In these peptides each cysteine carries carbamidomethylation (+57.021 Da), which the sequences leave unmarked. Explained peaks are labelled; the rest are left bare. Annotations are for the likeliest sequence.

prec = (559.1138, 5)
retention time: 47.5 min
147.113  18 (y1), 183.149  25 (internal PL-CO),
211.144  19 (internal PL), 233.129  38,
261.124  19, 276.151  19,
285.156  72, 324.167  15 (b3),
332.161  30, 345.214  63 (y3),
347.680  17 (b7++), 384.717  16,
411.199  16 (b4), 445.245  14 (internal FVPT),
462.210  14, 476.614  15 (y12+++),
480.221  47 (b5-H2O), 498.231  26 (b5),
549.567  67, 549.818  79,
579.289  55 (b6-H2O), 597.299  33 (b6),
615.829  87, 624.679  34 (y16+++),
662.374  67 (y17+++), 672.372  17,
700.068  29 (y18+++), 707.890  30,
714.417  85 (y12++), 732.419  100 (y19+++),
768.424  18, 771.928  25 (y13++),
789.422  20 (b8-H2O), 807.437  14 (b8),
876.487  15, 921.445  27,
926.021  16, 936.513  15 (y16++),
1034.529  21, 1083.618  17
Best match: SVHSSVPLLNSKDPIDRIIEFVPTK
How sure: 0.90
Formula: C126H207N33O38
Calculated mass: 2790.5280 Da
Mass error: +1.7 ppm
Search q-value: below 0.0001
Residues the ladder does not order: S1-H3, N10-K12, P14-V22, P23-T24

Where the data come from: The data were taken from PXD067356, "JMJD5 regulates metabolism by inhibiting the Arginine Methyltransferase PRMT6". The study covers Homo sapiens and Mus musculus. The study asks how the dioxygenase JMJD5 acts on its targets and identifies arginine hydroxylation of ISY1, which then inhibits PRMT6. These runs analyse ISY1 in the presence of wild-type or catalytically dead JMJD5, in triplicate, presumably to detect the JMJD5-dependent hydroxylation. Sample conditions: genotype: JMJD5 catalytically dead mutant. Proteolysis was carried out with trypsin. Measured on Orbitrap Fusion Lumos (HCD).